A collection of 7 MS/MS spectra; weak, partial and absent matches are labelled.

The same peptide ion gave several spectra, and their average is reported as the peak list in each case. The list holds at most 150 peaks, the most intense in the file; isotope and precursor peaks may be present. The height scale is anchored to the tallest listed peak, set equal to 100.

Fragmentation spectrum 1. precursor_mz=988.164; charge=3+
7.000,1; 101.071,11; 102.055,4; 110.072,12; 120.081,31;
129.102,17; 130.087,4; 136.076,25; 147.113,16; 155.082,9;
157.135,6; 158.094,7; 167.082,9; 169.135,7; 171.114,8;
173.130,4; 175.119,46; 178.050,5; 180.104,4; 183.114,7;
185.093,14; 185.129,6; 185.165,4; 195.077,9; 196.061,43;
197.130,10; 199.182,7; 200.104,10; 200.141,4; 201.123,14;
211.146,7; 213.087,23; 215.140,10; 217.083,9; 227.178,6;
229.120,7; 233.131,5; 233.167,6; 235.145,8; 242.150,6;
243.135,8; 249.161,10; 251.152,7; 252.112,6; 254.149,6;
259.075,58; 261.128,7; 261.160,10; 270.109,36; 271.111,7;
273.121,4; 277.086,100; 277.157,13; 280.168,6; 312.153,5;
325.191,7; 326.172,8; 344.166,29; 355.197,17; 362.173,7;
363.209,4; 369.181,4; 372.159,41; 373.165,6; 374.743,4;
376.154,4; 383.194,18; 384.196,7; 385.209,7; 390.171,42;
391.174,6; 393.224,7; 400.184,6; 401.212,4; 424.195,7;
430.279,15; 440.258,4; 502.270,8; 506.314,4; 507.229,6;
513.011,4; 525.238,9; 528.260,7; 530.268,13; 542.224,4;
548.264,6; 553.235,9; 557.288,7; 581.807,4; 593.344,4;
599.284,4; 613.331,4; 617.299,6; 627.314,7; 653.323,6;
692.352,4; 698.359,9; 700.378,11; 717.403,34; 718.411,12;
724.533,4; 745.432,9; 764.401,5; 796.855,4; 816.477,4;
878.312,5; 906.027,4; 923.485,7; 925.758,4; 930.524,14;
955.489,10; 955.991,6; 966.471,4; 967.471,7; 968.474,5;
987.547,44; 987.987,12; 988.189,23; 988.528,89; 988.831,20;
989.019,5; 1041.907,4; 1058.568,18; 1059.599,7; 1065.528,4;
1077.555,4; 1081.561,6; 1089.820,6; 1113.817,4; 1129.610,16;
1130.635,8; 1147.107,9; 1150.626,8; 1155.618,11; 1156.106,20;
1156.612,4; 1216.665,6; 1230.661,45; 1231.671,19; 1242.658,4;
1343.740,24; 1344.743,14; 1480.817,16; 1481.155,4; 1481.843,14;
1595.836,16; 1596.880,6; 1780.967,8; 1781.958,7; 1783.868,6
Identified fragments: 175.119 -> y1 +R, 393.224 -> y3 +FA, 506.314 -> y4 +L, 717.403 -> y6 +PN, 816.477 -> y7 +V, 930.524 -> y8 +N, 1058.568 -> y9 +Q, 1129.610 -> y10 +A, 1230.661 -> y11 +T, 1343.740 -> y12 +L, 1480.817 -> y13 +H, 1595.836 -> y14 +N(deam), 1156.106 -> y21^2+, 277.086 -> b2 +EM(ox), 390.171 -> b3 +I, 553.235 -> b4 +Y, 158.094 -> y1-NH3, 700.378 -> y6-NH3, 1147.107 -> y21-H2O^2+, 213.087 -> b2-CH4SO, 259.075 -> b2-H2O, 326.172 -> b3-CH4SO, 372.159 -> b3-H2O, 102.055 -> a1, 362.173 -> a3, 525.238 -> a4, 155.082 -> int(PG), 169.135 -> int(VP-CO), 197.130 -> int(VP), 200.104 -> int(AQ), 201.123 -> int(DL-CO), 215.140 -> int(LT), 229.120 -> int(DL), 233.131 -> int(M(ox)I-CO), 233.167 -> int(LF-CO), 249.161 -> int(IY-CO), 251.152 -> int(HL), 254.149 -> int(VPG), 261.128 -> int(M(ox)I), 261.160 -> int(LF), 270.109 -> int(PGD), 277.157 -> int(IY), 325.191 -> int(PNL), 369.181 -> int(VPGD), 383.194 -> int(PGDL), 424.195 -> int(M(ox)IY), 530.268 -> int(PGDLF), 617.299 -> int(PGDLFS), 101.071 -> imm(Q), 110.072 -> imm(H), 120.081 -> imm(F), 136.076 -> imm(Y), 271.111 -> int(PGD) isotope, 373.165 -> b3-H2O isotope, 384.196 -> int(PGDL) isotope, 391.174 -> b3 isotope, 718.411 -> y6 isotope, 1156.612 -> y21^2+ isotope, 1231.671 -> y11 isotope, 1344.743 -> y12 isotope, 1481.843 -> y13 isotope
Sequence: EM(ox)IYVPGDLFSVN(deam)HLTAQNVPNLFAR - 99%
Protein match: Phosphatidylserine decarboxylase proenzyme (psd, P0A8K1) | Stretches of unproven order: E1-M2, P6-V12, P21-N22, F24-A25

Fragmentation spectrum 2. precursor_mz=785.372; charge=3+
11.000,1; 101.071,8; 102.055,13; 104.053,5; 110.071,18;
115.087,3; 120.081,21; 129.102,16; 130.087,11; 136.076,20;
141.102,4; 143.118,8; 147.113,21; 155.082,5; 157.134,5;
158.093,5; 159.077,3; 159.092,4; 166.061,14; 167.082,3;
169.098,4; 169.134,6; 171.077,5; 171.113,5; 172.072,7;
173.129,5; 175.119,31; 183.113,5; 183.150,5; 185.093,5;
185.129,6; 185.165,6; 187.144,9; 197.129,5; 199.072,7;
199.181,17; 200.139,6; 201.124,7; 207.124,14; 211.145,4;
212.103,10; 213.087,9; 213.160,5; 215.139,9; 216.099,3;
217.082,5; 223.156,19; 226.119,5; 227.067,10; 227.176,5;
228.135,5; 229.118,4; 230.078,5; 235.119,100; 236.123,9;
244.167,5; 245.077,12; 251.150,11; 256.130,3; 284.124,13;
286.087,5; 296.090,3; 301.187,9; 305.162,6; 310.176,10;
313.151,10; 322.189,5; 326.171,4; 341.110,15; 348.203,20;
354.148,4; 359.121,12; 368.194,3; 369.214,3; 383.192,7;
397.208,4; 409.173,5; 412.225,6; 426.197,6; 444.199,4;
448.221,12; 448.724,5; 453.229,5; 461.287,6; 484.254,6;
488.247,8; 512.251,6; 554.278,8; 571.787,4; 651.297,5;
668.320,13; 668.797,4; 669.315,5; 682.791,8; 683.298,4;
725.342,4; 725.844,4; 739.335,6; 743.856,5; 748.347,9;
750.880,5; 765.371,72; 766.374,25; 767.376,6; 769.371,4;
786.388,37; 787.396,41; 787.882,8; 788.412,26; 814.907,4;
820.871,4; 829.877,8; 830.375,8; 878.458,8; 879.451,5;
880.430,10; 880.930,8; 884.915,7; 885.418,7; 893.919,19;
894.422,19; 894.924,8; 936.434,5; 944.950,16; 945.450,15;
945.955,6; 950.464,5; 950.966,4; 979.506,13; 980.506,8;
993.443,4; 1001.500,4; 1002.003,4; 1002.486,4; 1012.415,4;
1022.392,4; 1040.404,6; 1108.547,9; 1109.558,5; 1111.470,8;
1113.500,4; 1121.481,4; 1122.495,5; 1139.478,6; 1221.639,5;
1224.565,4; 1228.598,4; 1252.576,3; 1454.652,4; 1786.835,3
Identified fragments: 175.119 -> y1 +R, 322.189 -> y2 +F, 453.229 -> y3 +M, 554.278 -> y4 +T, 668.320 -> y5 +N, 765.371 -> y6 +P, 383.192 -> y6^2+, 878.458 -> y7 +L, 979.506 -> y8 +T, 1108.547 -> y9 +E, 1221.639 -> y10 +L, 245.077 -> b2 +ED, 359.121 -> b3 +N, 158.093 -> y1-NH3, 305.162 -> y2-NH3, 651.297 -> y5-NH3, 748.347 -> y6-NH3, 227.067 -> b2-H2O, 341.110 -> b3-H2O, 102.055 -> a1, 217.082 -> a2, 313.151 -> int(PNT), 444.199 -> int(PNTM), 101.071 -> imm(Q), 104.053 -> imm(M), 120.081 -> imm(F), 669.315 -> y5 isotope, 766.374 -> y6 isotope, 767.376 -> y6 2nd isotope, 879.451 -> y7 isotope, 980.506 -> y8 isotope, 1109.558 -> y9 isotope
Sequence: EDNIEM(ox)QGTVLETLPNTMFR - 99%
Protein match: Translation initiation factor IF-1 (infA, P69222) | Stretches of unproven order: E1-D2, I4-V10

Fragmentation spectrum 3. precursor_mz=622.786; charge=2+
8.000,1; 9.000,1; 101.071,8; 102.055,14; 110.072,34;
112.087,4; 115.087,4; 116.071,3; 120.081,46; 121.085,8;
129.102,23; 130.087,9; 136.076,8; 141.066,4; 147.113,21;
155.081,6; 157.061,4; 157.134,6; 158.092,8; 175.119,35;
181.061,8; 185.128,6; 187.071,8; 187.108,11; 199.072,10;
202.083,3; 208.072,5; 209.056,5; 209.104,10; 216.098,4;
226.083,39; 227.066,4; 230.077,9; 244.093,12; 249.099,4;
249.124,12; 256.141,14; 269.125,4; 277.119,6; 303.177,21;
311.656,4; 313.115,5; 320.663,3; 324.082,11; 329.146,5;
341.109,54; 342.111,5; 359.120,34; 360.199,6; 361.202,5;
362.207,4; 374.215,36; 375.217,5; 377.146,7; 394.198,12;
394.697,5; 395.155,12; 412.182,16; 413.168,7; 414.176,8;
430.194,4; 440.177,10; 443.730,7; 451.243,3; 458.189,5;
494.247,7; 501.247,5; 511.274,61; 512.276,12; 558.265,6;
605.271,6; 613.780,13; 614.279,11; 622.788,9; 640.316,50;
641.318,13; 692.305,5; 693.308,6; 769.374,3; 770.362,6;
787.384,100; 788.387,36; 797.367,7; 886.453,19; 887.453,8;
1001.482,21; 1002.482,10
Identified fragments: 175.119 -> y1 +R, 303.177 -> y3 +GA, 374.215 -> y4 +A, 511.274 -> y5 +H, 256.141 -> y5^2+, 640.316 -> y6 +E, 320.663 -> y6^2+, 787.384 -> y7 +F, 394.198 -> y7^2+, 886.453 -> y8 +V, 443.730 -> y8^2+, 1001.482 -> y9 +D, 501.247 -> y9^2+, 558.265 -> y10^2+ +N, 244.093 -> b2 +EN, 359.120 -> b3 +D, 458.189 -> b4 +V, 158.092 -> y1-NH3, 494.247 -> y5-NH3, 311.656 -> y6-H2O^2+, 769.374 -> y7-H2O, 770.362 -> y7-NH3, 226.083 -> b2-H2O, 227.066 -> b2-NH3, 341.109 -> b3-H2O, 440.177 -> b4-H2O, 102.055 -> a1, 216.098 -> a2, 430.194 -> a4, 613.780 -> p-H2O^2+, 622.788 -> p^2+, 202.083 -> int(ND-CO), 209.104 -> int(HA), 230.077 -> int(ND), 249.124 -> int(FE-CO), 277.119 -> int(FE), 329.146 -> int(NDV), 414.176 -> int(FEH), 110.072 -> imm(H), 112.087 -> imm(R-NH3), 120.081 -> imm(F), 121.085 -> imm(F) isotope, 342.111 -> b3-H2O isotope, 375.217 -> y4 isotope, 394.697 -> y7^2+ isotope, 512.276 -> y5 isotope, 614.279 -> p-H2O^2+ isotope, 641.318 -> y6 isotope, 788.387 -> y7 isotope, 887.453 -> y8 isotope, 1002.482 -> y9 isotope
Sequence: ENDVFEHAGAR - 99%
Protein match: Fe(3+) dicitrate transport protein FecA (fecA, P13036) | Stretches of unproven order: G9-A10

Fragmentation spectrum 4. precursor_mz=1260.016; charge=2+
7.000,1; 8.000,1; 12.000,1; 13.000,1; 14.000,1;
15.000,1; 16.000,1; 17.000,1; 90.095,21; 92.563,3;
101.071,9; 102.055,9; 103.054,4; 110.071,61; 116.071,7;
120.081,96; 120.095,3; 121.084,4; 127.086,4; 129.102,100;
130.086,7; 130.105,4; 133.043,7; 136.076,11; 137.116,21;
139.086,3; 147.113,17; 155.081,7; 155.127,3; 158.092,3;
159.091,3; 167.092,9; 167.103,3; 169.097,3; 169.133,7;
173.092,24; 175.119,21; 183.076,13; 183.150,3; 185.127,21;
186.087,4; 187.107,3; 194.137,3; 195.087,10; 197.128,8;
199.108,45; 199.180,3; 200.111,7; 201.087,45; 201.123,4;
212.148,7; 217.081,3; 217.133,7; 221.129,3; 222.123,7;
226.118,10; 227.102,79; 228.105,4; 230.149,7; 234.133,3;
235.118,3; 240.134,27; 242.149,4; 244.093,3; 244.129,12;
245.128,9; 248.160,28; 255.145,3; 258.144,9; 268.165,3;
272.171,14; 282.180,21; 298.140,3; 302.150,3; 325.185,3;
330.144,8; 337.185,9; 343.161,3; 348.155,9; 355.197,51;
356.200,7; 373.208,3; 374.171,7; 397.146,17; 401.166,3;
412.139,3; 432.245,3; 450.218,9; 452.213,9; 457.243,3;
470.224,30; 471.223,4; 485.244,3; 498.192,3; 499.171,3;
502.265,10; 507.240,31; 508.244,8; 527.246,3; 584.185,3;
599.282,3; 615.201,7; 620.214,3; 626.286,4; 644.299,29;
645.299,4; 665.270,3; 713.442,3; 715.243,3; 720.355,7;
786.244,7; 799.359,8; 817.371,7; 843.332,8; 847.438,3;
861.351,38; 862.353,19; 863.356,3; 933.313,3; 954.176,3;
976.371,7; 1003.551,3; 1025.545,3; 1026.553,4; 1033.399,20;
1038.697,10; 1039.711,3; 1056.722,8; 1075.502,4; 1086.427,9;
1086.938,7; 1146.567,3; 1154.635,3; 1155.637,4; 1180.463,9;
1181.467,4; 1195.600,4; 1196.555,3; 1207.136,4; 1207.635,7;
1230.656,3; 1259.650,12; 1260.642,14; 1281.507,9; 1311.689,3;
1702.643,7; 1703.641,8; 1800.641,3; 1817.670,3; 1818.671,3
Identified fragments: 147.113 -> y1 +K, 248.160 -> y2 +T, 450.218 -> y4 +SD, 507.240 -> y5 +G, 644.299 -> y6 +H, 861.351 -> y8 +GC(cam), 976.371 -> y9 +D, 1033.399 -> y10 +G, 1180.463 -> y11 +F, 1281.507 -> y12 +T, 1702.643 -> y16, 1817.670 -> y17 +N(deam), 201.087 -> b2 +EA, 348.155 -> b3 +F, 817.371 -> b7, 129.102 -> y1-H2O, 130.086 -> y1-NH3, 230.149 -> y2-H2O, 626.286 -> y6-H2O, 843.332 -> y8-H2O, 1800.641 -> y17-NH3, 183.076 -> b2-H2O, 330.144 -> b3-H2O, 799.359 -> b7-H2O, 102.055 -> a1, 173.092 -> a2, 337.185 -> int(PEK-H2O), 355.197 -> int(PEK), 374.171 -> int(FPE), 397.146 -> int(HGSD), 412.139 -> int(GC(cam)HG), 470.224 -> int(PEKN(deam)), 502.265 -> int(FPEK), 527.246 -> int(PEKN(deam)G), 110.071 -> imm(H), 120.081 -> imm(F), 133.043 -> imm(C(cam)), 121.084 -> imm(F) isotope, 130.105 -> y1-H2O isotope, 356.200 -> int(PEK) isotope, 471.223 -> int(PEKN(deam)) isotope, 508.244 -> y5 isotope, 645.299 -> y6 isotope, 862.353 -> y8 isotope, 863.356 -> y8 2nd isotope, 1181.467 -> y11 isotope, 1703.641 -> y16 isotope, 1818.671 -> y17 isotope
Sequence: EAFPEKN(deam)GC(cam)GFTFGDGC(cam)HGSDTK - 99%
Protein match: Respiratory nitrate reductase 1 beta chain (narH, P11349) | Stretches of unproven order: E1-A2, P4-K6, G8-F11, G16-C17, S20-D21

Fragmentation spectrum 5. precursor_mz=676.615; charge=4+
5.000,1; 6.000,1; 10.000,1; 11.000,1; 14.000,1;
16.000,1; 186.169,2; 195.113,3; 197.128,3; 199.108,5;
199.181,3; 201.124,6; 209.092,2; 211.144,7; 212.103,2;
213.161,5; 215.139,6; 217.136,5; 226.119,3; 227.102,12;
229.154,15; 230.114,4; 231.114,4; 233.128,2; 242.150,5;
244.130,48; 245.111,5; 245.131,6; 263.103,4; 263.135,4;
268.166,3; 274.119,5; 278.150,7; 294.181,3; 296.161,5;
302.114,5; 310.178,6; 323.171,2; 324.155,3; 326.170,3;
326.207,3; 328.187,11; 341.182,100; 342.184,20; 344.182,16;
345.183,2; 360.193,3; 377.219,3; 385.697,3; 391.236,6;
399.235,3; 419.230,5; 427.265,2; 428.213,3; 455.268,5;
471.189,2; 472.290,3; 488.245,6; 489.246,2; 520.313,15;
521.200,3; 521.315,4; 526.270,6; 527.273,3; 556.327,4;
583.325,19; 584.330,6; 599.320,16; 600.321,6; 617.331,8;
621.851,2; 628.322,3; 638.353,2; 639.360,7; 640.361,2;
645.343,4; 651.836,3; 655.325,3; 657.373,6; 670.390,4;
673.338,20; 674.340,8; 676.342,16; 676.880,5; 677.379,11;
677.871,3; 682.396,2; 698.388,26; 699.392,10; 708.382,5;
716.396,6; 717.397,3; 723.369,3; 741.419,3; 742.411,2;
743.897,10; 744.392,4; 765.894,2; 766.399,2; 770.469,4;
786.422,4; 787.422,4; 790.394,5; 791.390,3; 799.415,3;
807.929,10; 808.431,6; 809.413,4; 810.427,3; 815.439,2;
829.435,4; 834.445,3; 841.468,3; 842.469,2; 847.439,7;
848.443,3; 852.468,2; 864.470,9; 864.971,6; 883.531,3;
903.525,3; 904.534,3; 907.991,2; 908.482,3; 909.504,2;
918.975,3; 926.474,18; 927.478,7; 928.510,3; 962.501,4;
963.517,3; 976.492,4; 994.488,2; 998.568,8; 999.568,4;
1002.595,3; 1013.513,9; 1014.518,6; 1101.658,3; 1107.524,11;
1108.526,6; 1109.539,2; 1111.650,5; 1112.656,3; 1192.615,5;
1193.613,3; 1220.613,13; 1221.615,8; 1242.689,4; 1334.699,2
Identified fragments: 310.178 -> y2 +YK, 520.313 -> y4 +PI, 657.373 -> y5 +H, 883.531 -> y7 +LL, 998.568 -> y8 +D, 1111.650 -> y9 +L, 556.327 -> y9^2+, 1242.689 -> y10 +M, 621.851 -> y10^2+, 742.411 -> y12^2+ +IQ, 521.200 -> b4, 790.394 -> b6 +LR, 1107.524 -> b9 +PYG, 1220.613 -> b10 +L, 377.219 -> y6-NH3^2+, 231.114 -> a2, 1192.615 -> a10, 521.315 -> y4 isotope, 791.390 -> b6 isotope, 999.568 -> y8 isotope, 1108.526 -> b9 isotope, 1109.539 -> b9 2nd isotope, 1112.656 -> y9 isotope, 1193.613 -> a10 isotope, 1221.615 -> b10 isotope
Sequence: E(pyro)FFDLRPYGLIQMLDLLHPIYK - 90%
Protein match: S-adenosylmethionine synthase (metK, P0A817) | Stretches of unproven order: E1-D4, L5-R6, P7-G9, I11-Q12, P19-I20, Y21-K22

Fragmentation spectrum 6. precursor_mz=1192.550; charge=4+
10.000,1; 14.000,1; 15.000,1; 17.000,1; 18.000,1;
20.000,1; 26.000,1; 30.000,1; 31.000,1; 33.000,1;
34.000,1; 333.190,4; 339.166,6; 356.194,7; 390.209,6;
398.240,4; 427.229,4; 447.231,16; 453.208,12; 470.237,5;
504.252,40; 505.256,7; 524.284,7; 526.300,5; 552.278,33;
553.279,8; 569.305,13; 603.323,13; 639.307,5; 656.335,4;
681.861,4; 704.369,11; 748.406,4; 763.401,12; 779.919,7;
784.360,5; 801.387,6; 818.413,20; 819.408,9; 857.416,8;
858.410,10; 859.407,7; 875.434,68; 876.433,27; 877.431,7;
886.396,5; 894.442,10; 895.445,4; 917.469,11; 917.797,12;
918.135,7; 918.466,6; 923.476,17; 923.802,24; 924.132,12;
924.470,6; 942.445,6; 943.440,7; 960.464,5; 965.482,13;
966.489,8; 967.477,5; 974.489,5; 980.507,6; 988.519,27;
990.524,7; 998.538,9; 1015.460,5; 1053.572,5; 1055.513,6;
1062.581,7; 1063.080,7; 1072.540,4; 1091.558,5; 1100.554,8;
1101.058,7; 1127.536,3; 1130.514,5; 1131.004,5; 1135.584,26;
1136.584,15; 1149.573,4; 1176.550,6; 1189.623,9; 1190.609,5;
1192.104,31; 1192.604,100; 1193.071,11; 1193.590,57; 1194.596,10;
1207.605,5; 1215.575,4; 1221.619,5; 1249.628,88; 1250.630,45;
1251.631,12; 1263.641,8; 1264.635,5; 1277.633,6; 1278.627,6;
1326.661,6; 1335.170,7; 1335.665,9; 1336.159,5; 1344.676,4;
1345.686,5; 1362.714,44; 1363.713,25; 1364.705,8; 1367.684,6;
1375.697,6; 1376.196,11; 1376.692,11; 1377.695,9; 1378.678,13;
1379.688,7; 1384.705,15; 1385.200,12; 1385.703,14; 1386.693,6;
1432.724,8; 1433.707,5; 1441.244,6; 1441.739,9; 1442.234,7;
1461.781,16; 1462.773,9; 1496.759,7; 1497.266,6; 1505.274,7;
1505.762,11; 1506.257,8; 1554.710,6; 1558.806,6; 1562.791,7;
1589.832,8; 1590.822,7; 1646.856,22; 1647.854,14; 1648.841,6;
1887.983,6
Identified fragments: 763.401 -> y7, 894.442 -> y8 +M, 965.482 -> y9 +A, 1135.584 -> y11 +GL, 1263.641 -> y13 +GA, 1378.678 -> y14 +N(deam), 1055.513 -> y21^2+, 1554.710 -> b14, 1130.514 -> b19^2+, 1215.575 -> b21^2+ +VA, 1189.623 -> y12-NH3, 895.445 -> y8 isotope, 966.489 -> y9 isotope, 967.477 -> y9 2nd isotope, 1131.004 -> b19^2+ isotope, 1136.584 -> y11 isotope, 1190.609 -> y12-NH3 isotope, 1264.635 -> y13 isotope, 1379.688 -> y14 isotope
Sequence: DQSQEDPREAQAAQWELNYVALDGNIGC(cam)MVN(deam)GAGLAMGTMDIVK - 60%

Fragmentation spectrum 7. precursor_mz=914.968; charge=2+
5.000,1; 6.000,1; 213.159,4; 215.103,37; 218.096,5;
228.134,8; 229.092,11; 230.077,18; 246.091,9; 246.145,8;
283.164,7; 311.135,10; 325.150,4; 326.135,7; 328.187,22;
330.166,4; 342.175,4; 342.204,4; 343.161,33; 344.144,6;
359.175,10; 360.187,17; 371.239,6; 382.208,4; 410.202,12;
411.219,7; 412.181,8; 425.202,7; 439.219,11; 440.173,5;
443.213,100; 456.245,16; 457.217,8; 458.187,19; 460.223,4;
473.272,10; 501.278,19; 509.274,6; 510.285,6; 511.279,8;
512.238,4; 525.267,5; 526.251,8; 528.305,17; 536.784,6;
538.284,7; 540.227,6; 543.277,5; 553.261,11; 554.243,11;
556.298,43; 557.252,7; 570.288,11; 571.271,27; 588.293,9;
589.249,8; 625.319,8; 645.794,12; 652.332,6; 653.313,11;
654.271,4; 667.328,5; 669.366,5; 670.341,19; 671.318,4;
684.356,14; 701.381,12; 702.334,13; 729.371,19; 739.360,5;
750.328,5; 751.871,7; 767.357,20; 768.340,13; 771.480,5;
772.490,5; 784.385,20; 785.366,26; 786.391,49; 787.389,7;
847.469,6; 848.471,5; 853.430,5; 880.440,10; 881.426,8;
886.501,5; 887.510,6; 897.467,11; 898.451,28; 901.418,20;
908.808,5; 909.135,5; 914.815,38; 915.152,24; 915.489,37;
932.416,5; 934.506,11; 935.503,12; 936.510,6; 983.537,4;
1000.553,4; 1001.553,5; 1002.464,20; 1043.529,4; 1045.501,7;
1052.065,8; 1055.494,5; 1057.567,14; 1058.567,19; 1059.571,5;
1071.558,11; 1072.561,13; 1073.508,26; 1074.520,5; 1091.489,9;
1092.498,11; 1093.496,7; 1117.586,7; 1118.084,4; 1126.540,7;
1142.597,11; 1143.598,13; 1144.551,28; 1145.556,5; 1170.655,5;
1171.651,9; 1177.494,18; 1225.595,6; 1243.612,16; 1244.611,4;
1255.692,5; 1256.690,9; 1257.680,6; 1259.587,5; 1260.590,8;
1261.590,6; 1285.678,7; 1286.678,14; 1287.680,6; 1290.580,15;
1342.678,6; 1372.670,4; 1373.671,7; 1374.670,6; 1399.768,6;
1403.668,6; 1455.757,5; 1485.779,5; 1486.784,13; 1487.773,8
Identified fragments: 771.480 -> y7, 886.501 -> y8 +N(deam), 1001.553 -> y9 +N(deam), 501.278 -> y9^2+, 1058.567 -> y10 +G, 1171.651 -> y11 +L, 1286.678 -> y12 +D, 1399.768 -> y13 +L, 1486.784 -> y14 +S, 230.077 -> b2 +DN, 343.161 -> b3 +I, 543.277 -> b5 +SL, 983.537 -> y9-H2O, 325.150 -> b3-H2O, 326.135 -> b3-NH3, 412.181 -> b4-H2O, 525.267 -> b5-H2O, 526.251 -> b5-NH3, 772.490 -> y7 isotope, 1059.571 -> y10 isotope, 1287.680 -> y12 isotope, 1487.773 -> y14 isotope
Sequence: DNISLDLGN(deam)N(deam)AEAVILR - 90%
Protein match: Transcription termination/antitermination protein NusA (nusA, P0AFF6) | Stretches of unproven order: D1-N2, A11-R17

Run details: The sample was taken from Escherichia coli. Ions fragmented via HCD.